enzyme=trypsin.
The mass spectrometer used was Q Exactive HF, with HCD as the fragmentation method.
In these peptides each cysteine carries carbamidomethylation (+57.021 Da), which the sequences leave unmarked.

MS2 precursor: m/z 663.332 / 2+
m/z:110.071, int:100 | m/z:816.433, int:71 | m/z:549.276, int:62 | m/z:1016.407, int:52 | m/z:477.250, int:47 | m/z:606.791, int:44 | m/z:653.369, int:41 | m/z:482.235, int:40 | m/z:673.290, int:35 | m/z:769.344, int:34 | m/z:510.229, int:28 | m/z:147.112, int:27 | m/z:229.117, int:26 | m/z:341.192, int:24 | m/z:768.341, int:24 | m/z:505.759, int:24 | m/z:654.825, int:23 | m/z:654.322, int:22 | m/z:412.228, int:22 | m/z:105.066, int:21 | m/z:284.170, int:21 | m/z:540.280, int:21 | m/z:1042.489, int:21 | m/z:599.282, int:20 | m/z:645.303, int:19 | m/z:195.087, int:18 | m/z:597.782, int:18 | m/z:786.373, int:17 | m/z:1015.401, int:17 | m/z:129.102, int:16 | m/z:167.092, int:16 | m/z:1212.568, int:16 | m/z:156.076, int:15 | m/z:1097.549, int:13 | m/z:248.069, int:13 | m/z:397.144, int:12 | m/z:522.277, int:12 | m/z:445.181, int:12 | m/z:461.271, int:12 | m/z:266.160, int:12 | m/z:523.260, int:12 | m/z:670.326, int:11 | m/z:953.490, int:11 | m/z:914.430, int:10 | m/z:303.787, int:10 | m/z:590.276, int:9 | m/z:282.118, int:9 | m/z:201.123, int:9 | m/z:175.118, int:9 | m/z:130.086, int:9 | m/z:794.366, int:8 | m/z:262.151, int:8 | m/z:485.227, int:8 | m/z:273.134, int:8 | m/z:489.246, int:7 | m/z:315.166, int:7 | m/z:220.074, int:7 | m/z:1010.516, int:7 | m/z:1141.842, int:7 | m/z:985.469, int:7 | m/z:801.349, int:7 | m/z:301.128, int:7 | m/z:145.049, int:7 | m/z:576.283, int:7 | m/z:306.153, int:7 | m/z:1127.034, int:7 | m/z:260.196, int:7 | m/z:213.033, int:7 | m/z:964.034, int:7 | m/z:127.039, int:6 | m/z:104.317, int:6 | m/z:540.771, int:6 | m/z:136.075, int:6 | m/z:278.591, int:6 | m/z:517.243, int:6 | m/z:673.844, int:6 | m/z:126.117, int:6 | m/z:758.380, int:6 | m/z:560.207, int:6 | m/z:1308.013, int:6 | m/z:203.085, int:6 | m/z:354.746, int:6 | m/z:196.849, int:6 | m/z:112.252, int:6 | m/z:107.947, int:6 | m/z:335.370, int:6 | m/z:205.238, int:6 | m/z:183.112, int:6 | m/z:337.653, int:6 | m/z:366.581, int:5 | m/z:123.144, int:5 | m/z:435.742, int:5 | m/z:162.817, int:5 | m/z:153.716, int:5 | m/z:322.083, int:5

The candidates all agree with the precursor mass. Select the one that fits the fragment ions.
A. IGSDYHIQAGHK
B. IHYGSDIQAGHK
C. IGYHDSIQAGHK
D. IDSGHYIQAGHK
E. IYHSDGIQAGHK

D, IDSGHYIQAGHK.

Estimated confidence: 0.99
Fragment ions: imm H (110.071), y1-18 (129.102), y1-17 (130.086), imm Y (136.075), y1 (147.112), internal GH-28 (167.092), internal GH (195.087), a2 (201.123), b2 (229.117), y2-18 (266.160), internal HY-28 (273.134), internal SGH (282.118), y2 (284.170), internal HY (301.128), y3 (341.192), internal DSGH (397.144), y4 (412.228), internal SGHY (445.181), y8^2 (477.250), a5 (482.235), y9^2 (505.759), b5 (510.229), y5-17 (523.260), y10^2 (549.276), b11^2 (590.276), y11-18^2 (597.782), y11^2 (606.791), y6 (653.369), p-18^2 (654.322), p-18^2 iso1 (654.825), b6 (673.290), a7 (758.380), b7 (786.373), y7 (816.433), b8 (914.430), y8 (953.490), b9 (985.469), y9 (1010.516), b10 (1042.489), y10 (1097.549), y11 (1212.568)